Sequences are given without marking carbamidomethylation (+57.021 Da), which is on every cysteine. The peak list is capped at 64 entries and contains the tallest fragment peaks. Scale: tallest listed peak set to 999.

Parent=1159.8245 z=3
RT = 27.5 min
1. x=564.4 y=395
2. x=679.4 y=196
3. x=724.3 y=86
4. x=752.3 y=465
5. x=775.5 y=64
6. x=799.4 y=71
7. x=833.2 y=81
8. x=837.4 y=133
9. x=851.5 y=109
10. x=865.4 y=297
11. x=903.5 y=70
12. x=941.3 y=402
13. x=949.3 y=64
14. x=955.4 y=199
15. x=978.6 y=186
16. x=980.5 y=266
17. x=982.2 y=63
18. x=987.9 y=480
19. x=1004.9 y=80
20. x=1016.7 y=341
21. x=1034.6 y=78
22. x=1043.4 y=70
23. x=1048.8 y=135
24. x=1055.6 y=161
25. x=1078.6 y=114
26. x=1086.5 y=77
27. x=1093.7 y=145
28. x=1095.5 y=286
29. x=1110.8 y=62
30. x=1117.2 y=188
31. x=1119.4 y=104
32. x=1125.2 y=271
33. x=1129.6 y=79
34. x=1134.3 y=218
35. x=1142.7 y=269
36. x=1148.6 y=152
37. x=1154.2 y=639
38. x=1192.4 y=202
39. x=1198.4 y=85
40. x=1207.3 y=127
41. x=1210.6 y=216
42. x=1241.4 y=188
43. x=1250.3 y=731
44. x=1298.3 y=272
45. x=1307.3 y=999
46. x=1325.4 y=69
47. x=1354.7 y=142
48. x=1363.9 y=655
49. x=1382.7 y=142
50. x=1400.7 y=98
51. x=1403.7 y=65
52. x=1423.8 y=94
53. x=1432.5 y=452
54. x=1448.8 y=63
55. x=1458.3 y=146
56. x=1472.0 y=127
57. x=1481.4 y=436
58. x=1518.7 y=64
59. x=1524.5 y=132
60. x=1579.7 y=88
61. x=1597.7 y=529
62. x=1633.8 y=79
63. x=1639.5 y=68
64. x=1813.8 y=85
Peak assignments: 564.4 -> y5, 679.4 -> y6 +D, 851.5 -> y8 +GD, 980.5 -> y9 +E, 1095.5 -> y10 +D, 1210.6 -> y11 +D, 1382.7 -> y13 +GD, 1597.7 -> y16 +GSA, 799.4 -> y16 2+, 1813.8 -> y18 +TD, 1043.4 -> y20 2+ +RD, 1078.6 -> y21 2+ +A, 1142.7 -> y22 2+ +Q, 1207.3 -> y23 2+ +E, 1307.3 -> y25 2+ +LS, 1363.9 -> y26 2+ +I, 1432.5 -> y27 2+ +H, 955.4 -> y27 3+, 987.9 -> y28 3+ +P, 1524.5 -> y29 2+ +S, 1016.7 -> y29 3+, 1639.5 -> y31 2+ +DD, 1117.2 -> y32 3+ +A, 752.3 -> b7, 865.4 -> b8 +I, 978.6 -> b9 +L, 775.5 -> b14 2+, 833.2 -> b15 2+ +D, 941.3 -> b17 2+ +TD, 1048.8 -> b20 2+ +GSA, 1192.4 -> b23 2+ +GDD, 1579.7 -> y16-H2O, 1298.3 -> y25-H2O 2+, 1354.7 -> y26-H2O 2+, 1448.8 -> b28-H2O 2+, 724.3 -> a7, 837.4 -> a8, 1154.2 -> prec-H2O 3+
Candidate peptides:
1. (+42.01)-SADDSPHILSEQARDTDGSAGDDDEGDDGKGFR - 99%
Mods: acetylation on the N-terminus; Molecular formula: C138H209N43O63; Calculated monoisotopic mass: 3476.4472 Da; Cleavages seen: 22 of 32; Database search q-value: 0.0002

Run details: Recorded for this sample: run type: fraction series; organism: Candidatus Nanohaloarchaeum antarcticus with Halorubrum lacusprofundi (enrichment co-culture); material: cells (whole cell protein extract); extract: SDS-PAGE gel slice, in-gel trypsin digest; fraction: gel slice 52-95 kDa. Digestion enzyme: trypsin. Measurements were performed with Orbitrap Fusion Lumos as the instrument. Fragments were measured at unit resolution, so match them within 0.5 m/z.